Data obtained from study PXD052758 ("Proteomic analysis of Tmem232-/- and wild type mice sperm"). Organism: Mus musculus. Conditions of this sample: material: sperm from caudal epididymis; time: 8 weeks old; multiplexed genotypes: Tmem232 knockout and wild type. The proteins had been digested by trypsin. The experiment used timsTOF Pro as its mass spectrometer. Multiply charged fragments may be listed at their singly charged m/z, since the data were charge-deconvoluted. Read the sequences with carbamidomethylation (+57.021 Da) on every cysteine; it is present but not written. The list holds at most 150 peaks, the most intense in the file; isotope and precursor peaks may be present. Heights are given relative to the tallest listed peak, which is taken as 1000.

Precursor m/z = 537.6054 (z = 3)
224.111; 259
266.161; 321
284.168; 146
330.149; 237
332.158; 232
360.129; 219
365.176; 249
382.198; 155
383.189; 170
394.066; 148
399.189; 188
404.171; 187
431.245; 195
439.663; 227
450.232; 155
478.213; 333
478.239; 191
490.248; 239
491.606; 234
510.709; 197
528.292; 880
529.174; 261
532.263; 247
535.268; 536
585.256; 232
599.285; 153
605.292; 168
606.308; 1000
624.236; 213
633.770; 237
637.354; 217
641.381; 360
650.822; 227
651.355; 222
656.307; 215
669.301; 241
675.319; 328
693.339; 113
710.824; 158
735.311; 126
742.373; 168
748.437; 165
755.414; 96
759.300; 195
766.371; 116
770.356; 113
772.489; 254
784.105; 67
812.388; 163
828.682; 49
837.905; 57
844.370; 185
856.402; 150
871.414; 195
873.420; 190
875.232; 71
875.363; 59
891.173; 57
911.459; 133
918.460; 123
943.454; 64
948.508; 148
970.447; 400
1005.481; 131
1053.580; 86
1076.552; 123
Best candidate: KGYWASYNIPFHK
Confidence: almost certain, 99%
PTMs: none; Error: -6.1 ppm; Bonds covered: 8 of 12; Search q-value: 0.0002; Protein: Phospholipase B-like 1 (Plbd1, Q8VCI0); Protein positions: 396-408; Species: Mus musculus; Precursor neutral mass: 1609.794 Da
Annotation: 266.161 y(2)-H2O, 284.168 y(2), 332.158 b(3)-NH3, 431.245 y(3), 478.213 internal GYWA, 528.292 y(4), 535.268 b(4), 606.308 b(5), 641.381 y(5), 675.319 b(6)-H2O, 693.339 b(6), 755.414 y(6), 856.402 b(7), 970.447 b(8), 1076.552 y(9)